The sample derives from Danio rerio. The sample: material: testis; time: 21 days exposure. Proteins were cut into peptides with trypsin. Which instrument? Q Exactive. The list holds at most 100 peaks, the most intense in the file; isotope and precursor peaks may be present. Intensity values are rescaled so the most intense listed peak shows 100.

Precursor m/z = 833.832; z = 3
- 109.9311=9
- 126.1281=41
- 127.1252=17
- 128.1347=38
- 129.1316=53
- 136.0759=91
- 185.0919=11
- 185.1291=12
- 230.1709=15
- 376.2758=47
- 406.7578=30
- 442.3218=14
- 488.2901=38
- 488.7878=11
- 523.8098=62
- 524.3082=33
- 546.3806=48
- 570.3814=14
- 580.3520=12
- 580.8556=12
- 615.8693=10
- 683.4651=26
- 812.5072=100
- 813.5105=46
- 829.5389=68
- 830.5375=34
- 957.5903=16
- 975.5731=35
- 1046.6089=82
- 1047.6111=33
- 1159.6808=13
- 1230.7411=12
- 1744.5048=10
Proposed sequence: (+229.16)-LVQIEYALAAVAAGAPSVGIK(+229.16) 99%
Mods: a TMT 6/10/11-plex tag on the N-terminus and a TMT 6/10/11-plex tag on K21
Elemental formula: C110[13C]8H197N25[15N]2O31
Calculated monoisotopic mass: 2498.4878 Da
Explained intensity: 82%
Cleavages seen: 12 of 20
Observed mass: 2498.474 Da
Fragment matches: reporter 126.1281, reporter 127.1252, reporter 128.1347, reporter 129.1316, Imm-Y 136.0759, int. PS 185.0919, int. AL 185.1291, cleaved tag 230.1709, y1+ 376.2758, y6-NH3++ 406.7578, b2+ 442.3218, y3+ 546.3806, b3+ 570.3814, b4+ 683.4651, b5+ 812.5072, b5+ isotope 813.5105, y6+ 829.5389, y6+ isotope 830.5375, y8+ 957.5903, b6+ 975.5731, b7+ 1046.6089, b7+ isotope 1047.6111, b8+ 1159.6808, b9+ 1230.7411